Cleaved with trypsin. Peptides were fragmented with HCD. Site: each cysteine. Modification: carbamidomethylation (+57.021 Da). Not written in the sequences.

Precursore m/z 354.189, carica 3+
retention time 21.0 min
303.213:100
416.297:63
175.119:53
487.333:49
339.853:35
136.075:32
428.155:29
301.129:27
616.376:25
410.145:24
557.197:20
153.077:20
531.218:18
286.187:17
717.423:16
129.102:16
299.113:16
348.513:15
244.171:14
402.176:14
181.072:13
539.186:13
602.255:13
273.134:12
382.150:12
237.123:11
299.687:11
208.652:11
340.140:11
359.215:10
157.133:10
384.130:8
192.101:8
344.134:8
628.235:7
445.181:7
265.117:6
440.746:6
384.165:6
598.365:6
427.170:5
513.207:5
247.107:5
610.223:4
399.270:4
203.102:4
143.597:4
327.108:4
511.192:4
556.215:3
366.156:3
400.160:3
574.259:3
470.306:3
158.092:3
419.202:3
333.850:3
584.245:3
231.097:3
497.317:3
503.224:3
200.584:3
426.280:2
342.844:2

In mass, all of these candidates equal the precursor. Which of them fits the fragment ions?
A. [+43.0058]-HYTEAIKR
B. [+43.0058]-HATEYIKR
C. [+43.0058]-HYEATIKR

A. Series b and y, matched ions: 13 for A, 6 for B and 9 for C.

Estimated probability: 0.99
Interpreted peaks:
  136.075 Y immonium
  143.597 y2-NH3++
  153.077 a1
  158.092 y1-NH3
  175.119 y1
  181.072 b1
  203.102 int(TE-CO)
  208.652 y3++
  231.097 int(TE)
  237.123 int(YT-CO)
  244.171 y4++
  247.107 int(YT-H2O)
  265.117 int(YT)
  286.187 y2-NH3
  299.687 y5-H2O++
  303.213 y2
  344.134 b2
  348.513 p-NH3+++
  359.215 y6++
  399.270 y3-NH3
  416.297 y3
  427.170 b3-H2O
  440.746 y7++
  445.181 b3
  470.306 y4-NH3
  487.333 y4
  556.215 b4-H2O
  598.365 y5-H2O
  616.376 y5
  717.423 y6